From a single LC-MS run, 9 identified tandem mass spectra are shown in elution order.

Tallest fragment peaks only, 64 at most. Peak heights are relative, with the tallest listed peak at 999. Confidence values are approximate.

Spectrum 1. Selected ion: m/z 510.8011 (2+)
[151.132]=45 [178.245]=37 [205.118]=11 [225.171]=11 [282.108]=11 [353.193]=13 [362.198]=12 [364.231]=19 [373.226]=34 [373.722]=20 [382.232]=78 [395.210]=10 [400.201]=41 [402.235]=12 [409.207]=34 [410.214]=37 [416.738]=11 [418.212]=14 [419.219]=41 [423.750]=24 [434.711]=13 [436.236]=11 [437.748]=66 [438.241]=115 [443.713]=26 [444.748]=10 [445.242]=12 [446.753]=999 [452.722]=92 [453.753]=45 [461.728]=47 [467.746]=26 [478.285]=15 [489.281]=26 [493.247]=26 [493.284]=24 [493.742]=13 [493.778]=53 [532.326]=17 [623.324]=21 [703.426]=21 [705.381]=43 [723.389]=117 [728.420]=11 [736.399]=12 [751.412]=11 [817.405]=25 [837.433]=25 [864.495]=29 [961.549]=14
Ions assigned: 437.748 is b_7²⁺ | 373.226 is b_6²⁺ | 864.495 is y_7 | 489.281 is y_4 | 423.750 is y_7-H2O²⁺ | 532.326 is b_4 | 751.412 is y_6 | 728.420 is b_6-NH3
First choice: RLYVGREK
Est. probability: 0.90
Calculated mass: 1019.5876 Da; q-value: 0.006; Order taken from the database: Y3-V4, G5-R6
Further peaks fit a co-eluting peptide: SPNPARGHSV, 2+, precursor 511.26. Ions: 205.118 is y_2 | 623.324 is b_6 | 723.389 is y_7 | 817.405 is b_8 | 837.433 is y_8

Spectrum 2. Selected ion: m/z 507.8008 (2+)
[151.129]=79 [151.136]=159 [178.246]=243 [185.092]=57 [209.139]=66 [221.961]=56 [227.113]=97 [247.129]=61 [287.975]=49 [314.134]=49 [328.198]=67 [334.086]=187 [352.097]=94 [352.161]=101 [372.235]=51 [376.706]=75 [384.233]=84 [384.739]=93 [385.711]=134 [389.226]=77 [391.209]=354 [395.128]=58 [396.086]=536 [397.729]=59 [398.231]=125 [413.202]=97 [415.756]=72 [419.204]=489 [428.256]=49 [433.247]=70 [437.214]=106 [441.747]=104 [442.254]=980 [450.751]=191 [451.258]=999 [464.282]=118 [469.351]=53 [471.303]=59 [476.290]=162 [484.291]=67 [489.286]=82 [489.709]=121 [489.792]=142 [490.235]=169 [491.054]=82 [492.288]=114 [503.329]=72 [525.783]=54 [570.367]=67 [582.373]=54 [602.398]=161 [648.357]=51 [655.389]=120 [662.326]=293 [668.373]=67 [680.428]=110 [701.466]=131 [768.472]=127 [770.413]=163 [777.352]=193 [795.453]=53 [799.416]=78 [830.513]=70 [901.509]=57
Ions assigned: 442.254 is b_8²⁺ | 602.398 is y_5 | 701.466 is y_6 | 464.282 is y_8²⁺ | 413.202 is b_4 | 503.329 is y_4 | 415.756 is y_7²⁺ | 433.247 is b_8-H2O²⁺ | 830.513 is y_7 | 668.373 is b_6 | 471.303 is VRSK internal | 185.092 is b_2 | 372.235 is RSK internal | 314.134 is b_3
First choice: SPEVVRSKL
Est. probability: 0.99
Calculated mass: 1013.5869 Da; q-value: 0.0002; Order taken from the database: S7-K8

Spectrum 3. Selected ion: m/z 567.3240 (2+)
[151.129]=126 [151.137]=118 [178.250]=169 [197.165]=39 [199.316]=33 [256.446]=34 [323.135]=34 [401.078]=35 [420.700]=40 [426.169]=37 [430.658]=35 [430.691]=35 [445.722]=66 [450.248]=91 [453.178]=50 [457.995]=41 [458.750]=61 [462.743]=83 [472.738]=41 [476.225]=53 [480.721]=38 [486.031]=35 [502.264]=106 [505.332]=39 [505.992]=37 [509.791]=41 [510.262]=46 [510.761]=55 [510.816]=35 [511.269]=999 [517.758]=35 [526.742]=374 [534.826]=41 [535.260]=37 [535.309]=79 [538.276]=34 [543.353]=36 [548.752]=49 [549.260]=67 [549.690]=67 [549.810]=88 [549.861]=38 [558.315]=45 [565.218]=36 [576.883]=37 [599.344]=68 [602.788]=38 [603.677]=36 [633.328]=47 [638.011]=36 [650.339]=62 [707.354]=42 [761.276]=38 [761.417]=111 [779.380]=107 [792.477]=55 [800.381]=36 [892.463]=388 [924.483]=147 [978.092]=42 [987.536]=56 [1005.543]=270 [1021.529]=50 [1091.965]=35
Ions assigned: 892.463 is y_8 | 1005.543 is y_9 | 779.380 is y_7 | 535.309 is y_5 | 599.344 is b_5 | 650.339 is y_6 | 987.536 is b_9 | 558.315 is precursor-H2O²⁺
First choice: KLIEDSTLSK
Est. probability: 0.99
Calculated mass: 1132.6340 Da; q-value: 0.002; Order taken from the database: S6-S9

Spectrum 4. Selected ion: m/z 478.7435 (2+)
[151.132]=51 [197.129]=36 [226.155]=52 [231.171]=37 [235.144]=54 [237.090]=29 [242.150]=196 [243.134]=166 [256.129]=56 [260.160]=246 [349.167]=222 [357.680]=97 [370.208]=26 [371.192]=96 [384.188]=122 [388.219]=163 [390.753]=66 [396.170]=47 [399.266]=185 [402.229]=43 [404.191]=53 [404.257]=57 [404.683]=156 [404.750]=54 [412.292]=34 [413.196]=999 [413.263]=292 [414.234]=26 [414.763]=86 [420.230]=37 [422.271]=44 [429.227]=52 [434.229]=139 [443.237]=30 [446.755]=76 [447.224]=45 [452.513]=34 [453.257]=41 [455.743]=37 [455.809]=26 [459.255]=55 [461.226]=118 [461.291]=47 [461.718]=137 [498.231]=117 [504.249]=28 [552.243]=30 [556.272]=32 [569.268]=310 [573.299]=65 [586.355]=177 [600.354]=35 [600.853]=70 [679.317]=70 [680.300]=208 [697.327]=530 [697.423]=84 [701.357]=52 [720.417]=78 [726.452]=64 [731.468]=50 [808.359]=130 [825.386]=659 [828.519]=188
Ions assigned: 825.386 is b_8 | 697.327 is b_7 | 569.268 is b_6 | 260.160 is y_2 | 680.300 is b_7-NH3 | 242.150 is y_2-H2O | 243.134 is y_2-NH3 | 388.219 is y_3 | 808.359 is b_8-NH3 | 384.188 is b_4 | 498.231 is b_5 | 371.192 is y_3-NH3 | 679.317 is b_7-H2O | 573.299 is y_5 | 256.129 is b_3 | 459.255 is y_4 | 701.357 is y_6 | 556.272 is y_5-NH3 | 552.243 is b_6-NH3 | 370.208 is y_3-H2O
First choice: SPAQNAQQL
Est. probability: 0.99
Calculated mass: 955.4723 Da; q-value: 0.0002; Order taken from the database: S1-A3
Further peaks fit a co-eluting peptide: KPSTKALVL, 2+, precursor 478.81. Ions: 226.155 is b_2 | 231.171 is y_2 | 414.234 is b_4 | 726.452 is b_7 | 731.468 is y_7 | 828.519 is y_8

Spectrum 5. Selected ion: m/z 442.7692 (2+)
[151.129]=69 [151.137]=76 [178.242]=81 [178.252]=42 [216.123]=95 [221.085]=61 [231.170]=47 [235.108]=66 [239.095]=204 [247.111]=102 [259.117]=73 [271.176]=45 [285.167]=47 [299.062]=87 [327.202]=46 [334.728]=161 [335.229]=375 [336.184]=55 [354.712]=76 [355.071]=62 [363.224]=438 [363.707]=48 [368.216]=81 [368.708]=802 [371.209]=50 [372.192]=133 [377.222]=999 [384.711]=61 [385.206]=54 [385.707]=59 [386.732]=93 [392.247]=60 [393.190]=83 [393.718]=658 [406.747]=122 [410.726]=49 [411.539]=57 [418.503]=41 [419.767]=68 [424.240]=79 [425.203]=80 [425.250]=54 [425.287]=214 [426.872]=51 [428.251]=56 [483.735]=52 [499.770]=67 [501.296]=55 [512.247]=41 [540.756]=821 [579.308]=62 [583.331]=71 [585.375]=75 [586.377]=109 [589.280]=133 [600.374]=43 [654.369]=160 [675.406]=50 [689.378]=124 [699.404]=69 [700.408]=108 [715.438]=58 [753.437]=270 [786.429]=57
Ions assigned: 377.222 is b_8²⁺ | 368.708 is b_8-NH3²⁺ | 753.437 is b_8 | 654.369 is b_7 | 368.216 is b_8-H2O²⁺ | 583.331 is b_6 | 231.170 is y_2 | 285.167 is b_3 | 600.374 is y_6
First choice: GARLGQAVL
Est. probability: 0.85
Calculated mass: 883.5240 Da; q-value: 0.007; Order taken from the database: G1-R3, L4-Q6

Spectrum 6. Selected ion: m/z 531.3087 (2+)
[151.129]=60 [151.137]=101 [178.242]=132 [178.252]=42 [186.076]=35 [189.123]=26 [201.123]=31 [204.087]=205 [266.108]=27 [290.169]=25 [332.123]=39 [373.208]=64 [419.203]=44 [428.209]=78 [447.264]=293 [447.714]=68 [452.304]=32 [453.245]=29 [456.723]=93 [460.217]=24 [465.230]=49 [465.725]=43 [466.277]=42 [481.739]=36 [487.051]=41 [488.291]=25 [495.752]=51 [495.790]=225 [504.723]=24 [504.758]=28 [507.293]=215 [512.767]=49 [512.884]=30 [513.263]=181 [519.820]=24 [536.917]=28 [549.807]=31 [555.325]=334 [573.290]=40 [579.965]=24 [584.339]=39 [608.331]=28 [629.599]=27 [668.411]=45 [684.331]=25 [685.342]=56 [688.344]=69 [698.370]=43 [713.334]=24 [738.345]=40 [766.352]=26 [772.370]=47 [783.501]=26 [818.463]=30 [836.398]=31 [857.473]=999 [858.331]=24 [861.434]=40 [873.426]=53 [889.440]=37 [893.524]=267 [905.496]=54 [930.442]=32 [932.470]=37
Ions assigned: 555.325 is y_5 | 447.264 is y_8²⁺ | 893.524 is y_8 | 495.790 is y_9²⁺ | 507.293 is b_5 | 668.411 is y_6
First choice: APPQIPSRPV
Est. probability: 0.90
Calculated mass: 1060.6029 Da; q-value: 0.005; Order taken from the database: P3-Q4, P6-V10

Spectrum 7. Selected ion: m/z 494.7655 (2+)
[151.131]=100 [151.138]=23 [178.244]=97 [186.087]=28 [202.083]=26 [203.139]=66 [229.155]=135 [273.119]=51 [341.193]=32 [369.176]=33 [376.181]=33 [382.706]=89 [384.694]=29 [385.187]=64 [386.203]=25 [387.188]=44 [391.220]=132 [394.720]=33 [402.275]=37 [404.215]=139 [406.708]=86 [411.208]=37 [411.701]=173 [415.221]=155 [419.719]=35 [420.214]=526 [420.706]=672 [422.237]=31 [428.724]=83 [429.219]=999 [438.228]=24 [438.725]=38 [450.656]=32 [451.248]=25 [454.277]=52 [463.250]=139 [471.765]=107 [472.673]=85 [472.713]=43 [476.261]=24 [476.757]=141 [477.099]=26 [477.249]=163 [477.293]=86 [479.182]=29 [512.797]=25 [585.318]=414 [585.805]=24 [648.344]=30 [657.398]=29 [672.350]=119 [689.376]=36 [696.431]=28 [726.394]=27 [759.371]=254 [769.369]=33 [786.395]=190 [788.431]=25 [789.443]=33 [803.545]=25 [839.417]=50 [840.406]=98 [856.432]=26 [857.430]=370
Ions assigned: 429.219 is b_8²⁺ | 420.706 is b_8-NH3²⁺ | 420.214 is b_8-H2O²⁺ | 585.318 is b_5 | 857.430 is b_8 | 786.395 is b_7 | 404.215 is y_4 | 672.350 is b_6 | 840.406 is b_8-NH3 | 203.139 is y_2 | 385.187 is b_7-NH3²⁺ | 454.277 is b_4 | 273.119 is SNA internal | 839.417 is b_8-H2O | 387.188 is y_4-NH3 | 769.369 is b_7-NH3 | 341.193 is b_3 | 648.344 is y_6 | 384.694 is b_7-H2O²⁺ | 186.087 is NA internal | 202.083 is SN internal | 451.248 is y_8²⁺ | 386.203 is y_4-H2O
First choice: SPRLMSNAL
Est. probability: 0.99
Calculated mass: 987.5172 Da; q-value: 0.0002; Order taken from the database: P2-R3

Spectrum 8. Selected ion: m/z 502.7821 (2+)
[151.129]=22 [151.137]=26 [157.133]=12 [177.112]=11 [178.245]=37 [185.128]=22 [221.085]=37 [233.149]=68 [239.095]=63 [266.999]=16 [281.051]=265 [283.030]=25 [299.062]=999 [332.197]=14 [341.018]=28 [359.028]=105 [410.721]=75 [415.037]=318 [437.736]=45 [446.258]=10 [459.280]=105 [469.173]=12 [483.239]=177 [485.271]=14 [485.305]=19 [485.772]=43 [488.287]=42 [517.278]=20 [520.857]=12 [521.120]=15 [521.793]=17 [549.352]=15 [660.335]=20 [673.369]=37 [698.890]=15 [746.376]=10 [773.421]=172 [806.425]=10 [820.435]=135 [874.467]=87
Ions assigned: 820.435 is y_7 | 410.721 is y_7²⁺ | 488.287 is y_4 | 673.369 is y_6 | 185.128 is b_2 | 517.278 is b_5 | 332.197 is b_3 | 157.133 is a_2
First choice: ALFGQPPFK
Est. probability: 0.90
Calculated mass: 1003.5491 Da; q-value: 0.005; Order taken from the database: A1-L2, G4-Q5, P6-K9

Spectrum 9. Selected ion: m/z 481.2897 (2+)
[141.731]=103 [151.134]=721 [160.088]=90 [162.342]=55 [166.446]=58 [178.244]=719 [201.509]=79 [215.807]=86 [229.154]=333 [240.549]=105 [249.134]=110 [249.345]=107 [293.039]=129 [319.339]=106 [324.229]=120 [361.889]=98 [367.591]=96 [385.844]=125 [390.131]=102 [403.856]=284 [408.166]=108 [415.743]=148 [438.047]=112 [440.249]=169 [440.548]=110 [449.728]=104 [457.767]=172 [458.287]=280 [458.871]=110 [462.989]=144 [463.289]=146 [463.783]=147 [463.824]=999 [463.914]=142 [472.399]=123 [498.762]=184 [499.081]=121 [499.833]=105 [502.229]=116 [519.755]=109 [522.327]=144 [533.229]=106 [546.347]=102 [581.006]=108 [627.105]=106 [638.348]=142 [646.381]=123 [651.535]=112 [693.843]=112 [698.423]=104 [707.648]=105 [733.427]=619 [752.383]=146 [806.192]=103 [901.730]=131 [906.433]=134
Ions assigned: 733.427 is b_7 | 229.154 is y_2 | 440.249 is y_4 | 522.327 is b_5 | 638.348 is y_6 | 324.229 is b_3
First choice: LPIPTPNPL
Est. probability: 0.90
Calculated mass: 960.5644 Da; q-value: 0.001; Order taken from the database: L1-I3, P4-T5, P6-N7, P8-L9

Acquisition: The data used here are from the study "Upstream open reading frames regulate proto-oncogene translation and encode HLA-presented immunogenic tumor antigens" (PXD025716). The sample material stems from Homo sapiens. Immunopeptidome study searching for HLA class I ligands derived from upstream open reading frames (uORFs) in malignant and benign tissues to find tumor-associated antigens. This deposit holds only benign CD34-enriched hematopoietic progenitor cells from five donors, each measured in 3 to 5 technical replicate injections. Sample details: material: CD34-enriched hematopoietic progenitor cells from mobilized blood; clinical group: benign (no hematological malignancy); extract: HLA class I peptides (W6/32 immunoaffinity); method: nano-LC-MS/MS, Orbitrap Fusion Lumos, CID, positive. Data were acquired on peptides that had not been treated with a protease. Fragmentation = CID.